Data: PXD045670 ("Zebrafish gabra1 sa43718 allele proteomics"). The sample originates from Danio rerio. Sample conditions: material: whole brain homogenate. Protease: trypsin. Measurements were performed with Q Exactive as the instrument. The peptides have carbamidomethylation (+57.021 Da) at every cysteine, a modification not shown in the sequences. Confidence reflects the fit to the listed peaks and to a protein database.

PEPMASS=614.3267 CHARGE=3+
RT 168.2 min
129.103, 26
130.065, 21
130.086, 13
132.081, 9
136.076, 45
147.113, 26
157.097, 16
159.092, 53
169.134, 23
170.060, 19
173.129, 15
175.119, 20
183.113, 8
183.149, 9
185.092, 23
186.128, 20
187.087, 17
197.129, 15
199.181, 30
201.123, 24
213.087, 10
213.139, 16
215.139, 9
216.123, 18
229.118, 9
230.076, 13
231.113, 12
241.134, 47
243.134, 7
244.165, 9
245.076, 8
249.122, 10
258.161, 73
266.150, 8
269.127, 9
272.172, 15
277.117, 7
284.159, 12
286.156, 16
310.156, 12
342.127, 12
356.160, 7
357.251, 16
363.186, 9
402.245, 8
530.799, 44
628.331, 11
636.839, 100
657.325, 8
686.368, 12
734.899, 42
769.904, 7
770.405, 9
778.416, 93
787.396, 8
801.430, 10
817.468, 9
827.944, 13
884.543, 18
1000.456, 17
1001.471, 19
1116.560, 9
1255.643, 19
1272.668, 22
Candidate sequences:
- WVSPVPDELYNLRPR (prob. 0.99)
Molecular formula: C85H129N23O23
Calculated mass: 1839.9632 Da
Precursor error: -2.7 ppm
Intensity explained: 59%
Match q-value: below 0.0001
From protein: NADH dehydrogenase [ubiquinone] 1 alpha subcomplex subunit 13 (ndufa13, Q6PC49)
Location: 116-130
Protein's organism: Danio rerio
Peak identities: 136.076 Imm-Y, 157.097 internal SP-CO, 159.092 Imm-W, 169.134 internal PV-CO, 175.119 y1, 185.092 internal SP, 197.129 internal PV, 213.087 internal PD, 215.139 internal EL-CO, 243.134 internal EL, 245.076 internal DE, 258.161 a2, 266.150 internal VSP-H2O, 272.172 y2, 284.159 internal VSP, 286.156 b2, 342.127 internal PDE, 530.799 y8++, 628.331 y10-NH3++, 636.839 y10++, 686.368 y11++, 734.899 y12++, 769.904 y13-NH3++, 770.405 y13-NH3++ M+1, 778.416 y13++, 801.430 y6-NH3, 827.944 y14++, 1255.643 y10-NH3, 1272.668 y10